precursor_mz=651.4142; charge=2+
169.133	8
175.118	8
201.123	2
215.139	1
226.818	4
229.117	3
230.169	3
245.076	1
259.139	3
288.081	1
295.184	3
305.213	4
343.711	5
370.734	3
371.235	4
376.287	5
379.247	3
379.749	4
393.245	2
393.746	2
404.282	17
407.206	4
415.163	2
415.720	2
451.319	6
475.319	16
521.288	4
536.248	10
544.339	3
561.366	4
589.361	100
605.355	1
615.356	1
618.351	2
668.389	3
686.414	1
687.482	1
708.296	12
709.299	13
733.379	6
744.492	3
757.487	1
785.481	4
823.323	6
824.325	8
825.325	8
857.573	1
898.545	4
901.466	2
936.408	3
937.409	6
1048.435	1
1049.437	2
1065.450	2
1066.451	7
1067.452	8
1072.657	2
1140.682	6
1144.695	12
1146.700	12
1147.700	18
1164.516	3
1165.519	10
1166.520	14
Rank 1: [TMTpro]-VAVLGLAQAR
How sure: high
Elemental formula: C52[13C]7H105N15[15N]2O15; Share of listed intensity explained: 14%; Bond coverage: 6 of 9; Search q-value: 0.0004; Measured neutral mass: 1300.814 Da; Residues whose order the peaks leave open: V3-L4, A7-A9
Ions assigned:
m/z 175.118: y1
m/z 615.356: y6
m/z 898.545: y9
m/z 404.282: b1
m/z 475.319: b2
m/z 744.492: b5
m/z 857.573: b6
m/z 376.287: a1
m/z 305.213: cleaved tag
Probable co-eluting peptide: [TMTpro]-VANPVVELDGDEMTR [z=3] - y3 407.206, y4 536.248, b3 589.361, b4 686.414, y6 708.296, b5 785.481, y7 823.323, y8 936.408, y9 1065.450, y10 1164.516

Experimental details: The enzyme used for digestion was trypsin. Note that the instrument was Orbitrap Fusion Lumos.